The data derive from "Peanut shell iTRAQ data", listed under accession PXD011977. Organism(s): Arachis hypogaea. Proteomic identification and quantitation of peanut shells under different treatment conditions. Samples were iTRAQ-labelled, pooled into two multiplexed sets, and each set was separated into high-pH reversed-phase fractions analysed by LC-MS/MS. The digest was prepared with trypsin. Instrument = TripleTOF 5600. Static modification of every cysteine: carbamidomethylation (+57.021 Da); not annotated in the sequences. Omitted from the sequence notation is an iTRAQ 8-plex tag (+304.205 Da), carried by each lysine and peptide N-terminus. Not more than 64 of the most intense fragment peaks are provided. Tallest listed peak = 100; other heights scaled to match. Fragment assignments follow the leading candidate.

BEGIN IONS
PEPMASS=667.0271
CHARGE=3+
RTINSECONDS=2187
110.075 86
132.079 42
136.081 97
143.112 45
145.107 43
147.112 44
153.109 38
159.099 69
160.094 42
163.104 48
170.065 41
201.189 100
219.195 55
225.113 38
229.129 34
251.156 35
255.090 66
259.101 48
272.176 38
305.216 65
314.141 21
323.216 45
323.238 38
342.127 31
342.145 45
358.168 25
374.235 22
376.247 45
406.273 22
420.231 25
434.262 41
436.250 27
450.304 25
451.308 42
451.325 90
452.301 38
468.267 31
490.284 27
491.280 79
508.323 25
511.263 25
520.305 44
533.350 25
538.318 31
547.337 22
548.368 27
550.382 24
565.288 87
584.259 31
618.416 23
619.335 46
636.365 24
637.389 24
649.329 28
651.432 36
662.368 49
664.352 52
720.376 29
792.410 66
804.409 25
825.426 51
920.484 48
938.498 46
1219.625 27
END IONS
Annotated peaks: y1 +K (451.325), y2 +V (550.382), y3 +T (651.432), b1 +M (436.250), b2 +E (565.288), b3 +V (664.352), b4 +Q (792.410), b5 +Q (920.484), b7 +IW (1219.625), y2-NH3 (533.350), a3 (636.365)
Top candidate: MEVQQIWETVK (prob. 99%)
Modifications: only the fixed ones
Chemical formula: C76[13C]14H147N21[15N]2O25S
Calculated monoisotopic mass: 1998.1070 Da
Error: -23.7 ppm
Observed mass: 1998.059 Da
Order not fixed by the main ion series: I6-W7